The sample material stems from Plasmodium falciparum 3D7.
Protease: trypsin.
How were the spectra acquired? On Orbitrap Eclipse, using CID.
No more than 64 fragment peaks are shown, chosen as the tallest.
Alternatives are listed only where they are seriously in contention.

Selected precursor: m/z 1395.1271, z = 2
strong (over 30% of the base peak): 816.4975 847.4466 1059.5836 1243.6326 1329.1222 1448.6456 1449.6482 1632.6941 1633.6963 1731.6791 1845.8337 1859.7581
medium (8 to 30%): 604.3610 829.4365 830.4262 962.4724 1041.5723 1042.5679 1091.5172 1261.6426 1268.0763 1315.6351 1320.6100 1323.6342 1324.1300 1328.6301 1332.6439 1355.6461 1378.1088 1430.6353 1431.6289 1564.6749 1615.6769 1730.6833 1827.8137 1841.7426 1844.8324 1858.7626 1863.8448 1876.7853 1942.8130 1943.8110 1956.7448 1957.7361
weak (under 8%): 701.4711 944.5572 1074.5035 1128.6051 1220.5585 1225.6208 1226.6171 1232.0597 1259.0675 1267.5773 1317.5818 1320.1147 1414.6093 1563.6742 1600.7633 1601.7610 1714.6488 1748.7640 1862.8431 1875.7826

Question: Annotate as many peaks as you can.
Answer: 604.3610 is y3 | 701.4711 is b2 | 816.4975 is b3 | 829.4365 is y5-H2O | 830.4262 is y5-NH3 | 847.4466 is y5 | 944.5572 is b4 | 962.4724 is y6 | 1041.5723 is b5-H2O | 1042.5679 is b5-H2O iso1 | 1059.5836 is b5 | 1091.5172 is y7 | 1128.6051 is b6-H3PO4 | 1220.5585 is y8 | 1243.6326 is b7-H3PO4 | 1317.5818 is y9-NH3 | 1430.6353 is y10-H2O | 1431.6289 is y10-NH3 | 1448.6456 is y10 | 1449.6482 is y10 iso1 | 1563.6742 is y11 | 1564.6749 is y11 iso1 | 1600.7633 is b10-H3PO4 | 1601.7610 is b10-H3PO4 iso1 | 1632.6941 is y12-H3PO4 | 1633.6963 is y12-H3PO4 iso1 | 1730.6833 is y12 | 1731.6791 is y12 iso1 | 1844.8324 is b12-H3PO4 | 1845.8337 is b12-H3PO4 iso1 | 1875.7826 is y14-H3PO4 | 1942.8130 is b12 | 1943.8110 is b12 iso1 | 1956.7448 is y14-NH3 | 1957.7361 is y14-NH3 iso1

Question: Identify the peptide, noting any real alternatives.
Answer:
  (+229.16)-NK(+229.16)DQDS(+79.97)DNNEEDNENNK(+229.16)	0.99